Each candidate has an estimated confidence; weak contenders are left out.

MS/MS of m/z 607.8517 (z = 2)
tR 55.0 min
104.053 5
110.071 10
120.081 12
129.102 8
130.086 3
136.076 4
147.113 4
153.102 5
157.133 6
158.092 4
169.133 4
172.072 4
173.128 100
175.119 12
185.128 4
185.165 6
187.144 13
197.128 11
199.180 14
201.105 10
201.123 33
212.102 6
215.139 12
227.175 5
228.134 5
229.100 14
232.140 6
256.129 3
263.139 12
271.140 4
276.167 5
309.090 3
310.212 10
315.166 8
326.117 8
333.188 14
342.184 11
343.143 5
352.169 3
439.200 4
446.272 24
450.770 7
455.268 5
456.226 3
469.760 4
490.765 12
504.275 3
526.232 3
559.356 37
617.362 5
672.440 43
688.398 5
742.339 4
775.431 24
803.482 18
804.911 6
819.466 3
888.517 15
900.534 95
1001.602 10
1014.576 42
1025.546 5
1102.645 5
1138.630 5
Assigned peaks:
mz,ion
175.119,y1
232.140,y2
333.188,y3
446.272,y4
559.356,y5
672.440,y6
803.482,y7
900.534,y8
450.770,y8^2
1014.576,y9
201.123,b2
315.166,b3
158.092,y1-NH3
526.232,b5-NH3
173.128,a2
187.144,LT-CO internal
197.128,LT-H2O internal
199.180,LL-CO internal
201.105,PM-CO internal
212.102,NP internal
215.139,LT internal
227.175,LL internal
228.134,IN internal
229.100,PM internal
342.184,PML internal
343.143,NPM internal
455.268,PMLL internal
456.226,INPM internal
104.053,Imm-M
Best match: SINPMLLLTGR, 0.99
Modifications: none; Molecular formula: C53H95N15O15S; Monoisotopic mass: 1213.6853 Da; Precursor mass error: +2.9 ppm; Matched intensity: 71%; Backbone bonds with an ion: 9 of 10; Order not fixed by the main ion series: S1-I2

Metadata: The sample originates from Homo sapiens. Conditions of this sample: clinical group: histologically normal; time: adult; material: lung; extract: basic reversed-phase peptide fractionation; method: basic reversed-phase fractionation, LTQ Orbitrap Velos; fraction: 01. Fragmentation mode: HCD.